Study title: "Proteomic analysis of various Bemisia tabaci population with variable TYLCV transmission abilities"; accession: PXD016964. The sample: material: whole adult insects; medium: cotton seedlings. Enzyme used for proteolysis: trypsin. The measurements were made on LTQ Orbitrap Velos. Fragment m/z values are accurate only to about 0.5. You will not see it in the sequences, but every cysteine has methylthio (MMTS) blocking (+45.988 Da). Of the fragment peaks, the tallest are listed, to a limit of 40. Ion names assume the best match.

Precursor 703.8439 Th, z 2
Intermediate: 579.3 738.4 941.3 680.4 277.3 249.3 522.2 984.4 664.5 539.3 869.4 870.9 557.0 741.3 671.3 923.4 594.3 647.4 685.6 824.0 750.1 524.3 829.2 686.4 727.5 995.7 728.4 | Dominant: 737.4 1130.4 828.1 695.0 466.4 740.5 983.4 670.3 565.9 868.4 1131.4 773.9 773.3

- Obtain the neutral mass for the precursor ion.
  Evaluating 2 × (m/z − 1.00728) gives 1405.673 Da.

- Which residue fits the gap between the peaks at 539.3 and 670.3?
  The residue matching the gap of 131.0 is methionine (M), residue mass 131.0.

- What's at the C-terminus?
  R, that is, arginine.

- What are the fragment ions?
  249.3 → a2
277.3 → b2
466.4 → y3
539.3 → b4
557.0 → y9-H2O²⁺
565.9 → y9²⁺
579.3 → y4
647.4 → y10²⁺
670.3 → b5
671.3 → b5 M+1
680.4 → y5
695.0 → parent-H2O²⁺
727.5 → b6
737.4 → y6
738.4 → y6 M+1
868.4 → y7
869.4 → y7 M+1
923.4 → b8-H2O
941.3 → b8
983.4 → y8
984.4 → y8 M+1
1130.4 → y9
1131.4 → y9 M+1

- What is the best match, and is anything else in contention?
  LYFDMGTLYQR
ID confidence: confident, 99%

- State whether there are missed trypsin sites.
  None were missed.

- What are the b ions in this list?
  b2, b4, b5, b6 and b8.

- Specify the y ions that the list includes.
  y3, y4, y5, y6, y7, y8, y9 and y10.

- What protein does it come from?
  Glutathione S-transferase d2 (A0A223FQW3), residues 99 to 109; number of other genes with the same peptide: 5.